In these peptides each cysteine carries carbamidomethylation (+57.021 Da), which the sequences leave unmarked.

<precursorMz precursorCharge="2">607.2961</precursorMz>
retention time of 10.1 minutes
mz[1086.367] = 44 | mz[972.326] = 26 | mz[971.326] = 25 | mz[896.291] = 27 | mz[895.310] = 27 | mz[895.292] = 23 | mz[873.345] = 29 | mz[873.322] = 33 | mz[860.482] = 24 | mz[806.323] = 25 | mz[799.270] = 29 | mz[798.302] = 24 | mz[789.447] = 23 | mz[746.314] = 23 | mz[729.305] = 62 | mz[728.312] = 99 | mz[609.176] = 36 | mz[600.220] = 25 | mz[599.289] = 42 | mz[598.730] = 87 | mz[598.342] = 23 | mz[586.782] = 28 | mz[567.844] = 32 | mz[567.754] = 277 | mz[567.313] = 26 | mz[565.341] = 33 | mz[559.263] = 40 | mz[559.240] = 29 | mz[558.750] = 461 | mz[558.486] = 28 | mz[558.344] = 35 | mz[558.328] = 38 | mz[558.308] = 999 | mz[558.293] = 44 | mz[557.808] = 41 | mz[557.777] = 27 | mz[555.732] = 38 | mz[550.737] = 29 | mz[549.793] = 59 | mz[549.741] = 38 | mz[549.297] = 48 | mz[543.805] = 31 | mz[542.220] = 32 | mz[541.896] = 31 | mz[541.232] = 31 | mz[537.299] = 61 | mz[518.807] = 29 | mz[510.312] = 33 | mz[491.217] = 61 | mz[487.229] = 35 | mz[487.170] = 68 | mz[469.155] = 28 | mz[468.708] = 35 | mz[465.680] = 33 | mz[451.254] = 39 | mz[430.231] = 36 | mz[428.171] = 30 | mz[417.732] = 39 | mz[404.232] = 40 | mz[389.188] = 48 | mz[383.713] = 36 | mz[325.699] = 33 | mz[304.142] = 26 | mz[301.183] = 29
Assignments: 404.23 [y6 2+], 451.25 [y3-NH3], 558.31 [parent-H3PO4 2+], 728.31 [b6-H2O], 746.31 [b6], 789.45 [y6-H2O]
Possible identities:
1) (-17.03)-QKS(+79.97)PEIHRR: 90%
Theoretical neutral mass: 1212.5765 Da
Precursor error: +1.0 ppm
Share of listed intensity explained: 31%
Bonds covered: 2 of 8
Source protein: Bcl-2-associated transcription factor 1 (BCLAF1, Q9NYF8)
Organism: Homo sapiens
Precursor neutral mass: 1212.578 Da

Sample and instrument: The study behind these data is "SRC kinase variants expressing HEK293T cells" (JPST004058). The sample was sourced from Homo sapiens. Experimental condition: strain: HEK293T; material: cell lysate; extract: TiO2 phosphopeptide enrichment. Proteins were proteolysed with trypsin.